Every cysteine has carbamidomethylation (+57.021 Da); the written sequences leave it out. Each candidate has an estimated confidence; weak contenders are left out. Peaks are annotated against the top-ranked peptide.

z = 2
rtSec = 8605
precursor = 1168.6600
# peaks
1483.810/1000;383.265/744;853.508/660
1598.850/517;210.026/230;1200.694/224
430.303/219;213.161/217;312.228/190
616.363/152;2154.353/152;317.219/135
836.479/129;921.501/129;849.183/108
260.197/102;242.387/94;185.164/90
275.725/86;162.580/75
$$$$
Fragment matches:
260.197	y(2)+
317.219	y(3)+
430.303	y(4)+
616.363	y(6)+
1200.694	y(11)+
1483.810	y(14)+
1598.850	y(15)+
213.161	b(2)+
312.228	b(3)+
383.265	b(4)+
853.508	b(8)+
836.479	b(8)-NH3+
185.164	a(2)+
Sequence: VIVAINKDPDAPIFQVADIGLK
Est. probability: 90%
Other candidates: none in contention
Mods: none
Molecular formula: C108H178N26O31
Calculated mass: 2335.3151 Da
Matched intensity: 83%
Cleavages seen: 10 of 21
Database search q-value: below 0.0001
Protein match: Probable electron transfer flavoprotein subunit alpha, mitochondrial (F27D4.1, Q93615)
Measured neutral mass: 2335.305 Da

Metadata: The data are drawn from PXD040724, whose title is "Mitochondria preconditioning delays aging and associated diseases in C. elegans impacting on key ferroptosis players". The analysed material came from Caenorhabditis elegans. Conditions of this sample: material: whole worms; extract: tryptic digest of worm lysate. Proteins were subjected to digestion with trypsin. Analysis was carried out on Q Exactive.